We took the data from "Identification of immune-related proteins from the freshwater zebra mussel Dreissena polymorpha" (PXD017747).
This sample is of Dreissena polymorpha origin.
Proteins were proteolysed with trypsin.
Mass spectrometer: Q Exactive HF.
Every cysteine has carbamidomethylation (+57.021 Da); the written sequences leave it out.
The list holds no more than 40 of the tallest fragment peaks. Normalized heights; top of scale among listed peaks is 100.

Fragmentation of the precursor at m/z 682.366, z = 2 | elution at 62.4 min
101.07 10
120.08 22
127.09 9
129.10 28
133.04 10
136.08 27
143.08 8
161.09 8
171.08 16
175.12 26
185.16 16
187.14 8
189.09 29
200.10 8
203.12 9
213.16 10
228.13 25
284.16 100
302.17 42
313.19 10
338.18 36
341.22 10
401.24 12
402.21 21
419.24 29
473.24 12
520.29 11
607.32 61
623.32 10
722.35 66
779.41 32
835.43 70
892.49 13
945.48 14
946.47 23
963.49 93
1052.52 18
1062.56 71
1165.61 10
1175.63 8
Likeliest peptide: STIVQIDSTPFR [very high]
PTMs: none | Calculated monoisotopic mass: 1362.7143 Da | Intensity explained: 76% | Backbone bonds with an ion: 9 of 11 | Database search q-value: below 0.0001 | Order not shown by the fragments: S1-T2, P10-F11
Labelled peaks: 101.07 is immonium Q, 120.08 is immonium F, 161.09 is a2, 171.08 is b2-H2O, 175.12 is y1, 185.16 is internal IV-CO, 189.09 is b2, 213.16 is internal IV, 228.13 is internal VQ, 284.16 is b3-H2O, 302.17 is b3, 341.22 is internal IVQ, 401.24 is b4, 402.21 is y3-NH3, 419.24 is y3, 473.24 is y8-H2O++, 520.29 is y4, 607.32 is y5, 722.35 is y6, 835.43 is y7, 946.47 is y8-NH3, 963.49 is y8, 1062.56 is y9, 1175.63 is y10
Probable co-eluting peptide: QALCIGVAVDYR, charge 2, m/z 682.85; its peaks: 200.10 is b2, 313.19 is b3, 338.18 is y2, 623.32 is y5, 779.41 is y7, 892.49 is y8, 1052.52 is y9, 1165.61 is y10